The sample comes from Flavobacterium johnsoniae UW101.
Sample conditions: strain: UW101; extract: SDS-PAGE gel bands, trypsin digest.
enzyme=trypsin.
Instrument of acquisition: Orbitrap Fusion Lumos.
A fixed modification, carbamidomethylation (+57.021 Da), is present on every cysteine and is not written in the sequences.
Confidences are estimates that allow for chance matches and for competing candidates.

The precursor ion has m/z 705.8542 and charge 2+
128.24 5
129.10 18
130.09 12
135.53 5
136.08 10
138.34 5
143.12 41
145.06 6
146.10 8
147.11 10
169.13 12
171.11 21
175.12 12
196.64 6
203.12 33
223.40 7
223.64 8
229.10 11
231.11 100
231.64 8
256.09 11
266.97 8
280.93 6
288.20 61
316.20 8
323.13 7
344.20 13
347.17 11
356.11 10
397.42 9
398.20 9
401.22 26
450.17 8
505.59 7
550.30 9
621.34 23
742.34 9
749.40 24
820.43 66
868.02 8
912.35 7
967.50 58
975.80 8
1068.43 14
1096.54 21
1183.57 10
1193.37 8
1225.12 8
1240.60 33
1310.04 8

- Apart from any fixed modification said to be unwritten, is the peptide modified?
  The answer is no.

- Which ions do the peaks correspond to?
  820.43 y7, 288.20 y2, 967.50 y8, 143.12 a2, 1240.60 y11, 749.40 y6, 621.34 y5, 171.11 b2, 1096.54 y9, 175.12 y1, 347.17 int. FAQ, 1183.57 y10, 550.30 y4, 145.06 int. GS

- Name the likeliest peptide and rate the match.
  1) GLGSEFAQAFDLR - 99%

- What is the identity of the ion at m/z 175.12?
  The signal at m/z 175.12 corresponds to y1, namely the last residue (R), charge 1+.

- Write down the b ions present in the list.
  b2.

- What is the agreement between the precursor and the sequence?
  By calculation the m/z is 705.8542, which means an error of -0.1 ppm.